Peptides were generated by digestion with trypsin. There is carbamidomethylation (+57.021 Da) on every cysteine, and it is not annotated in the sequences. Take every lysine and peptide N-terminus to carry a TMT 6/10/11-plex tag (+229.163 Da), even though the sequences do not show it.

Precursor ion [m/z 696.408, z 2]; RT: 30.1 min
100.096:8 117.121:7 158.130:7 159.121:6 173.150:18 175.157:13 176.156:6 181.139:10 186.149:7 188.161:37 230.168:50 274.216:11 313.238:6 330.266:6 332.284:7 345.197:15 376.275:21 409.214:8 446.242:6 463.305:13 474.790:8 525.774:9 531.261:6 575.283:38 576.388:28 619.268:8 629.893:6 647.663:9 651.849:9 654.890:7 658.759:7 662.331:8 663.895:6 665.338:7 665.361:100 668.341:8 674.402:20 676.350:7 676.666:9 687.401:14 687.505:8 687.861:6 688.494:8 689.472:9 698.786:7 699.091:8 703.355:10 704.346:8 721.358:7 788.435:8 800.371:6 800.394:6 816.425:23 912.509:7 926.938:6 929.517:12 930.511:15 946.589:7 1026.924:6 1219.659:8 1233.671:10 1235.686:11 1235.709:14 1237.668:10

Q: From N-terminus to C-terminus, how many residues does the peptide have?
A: Number of residues: 8.

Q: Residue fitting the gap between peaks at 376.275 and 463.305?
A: Measured gap 87.030 versus residue mass 87.032: a match to serine (S).

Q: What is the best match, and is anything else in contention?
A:
* DTEQLISK (high)

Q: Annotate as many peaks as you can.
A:
y1 376.275
y2 463.305
y3 576.388
y4 689.472
b1 345.197
b2 446.242
b3 575.283
b5 816.425
b6 929.517
a5 788.435
prec-H2O(2+) 687.401
intact tag 230.168

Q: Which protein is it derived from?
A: Protein translocase subunit SecY (HaLaN_02386, A0A699YBL5, Haematococcus lacustris), residues 67 to 74.

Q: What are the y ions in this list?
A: y1, y2, y3 and y4.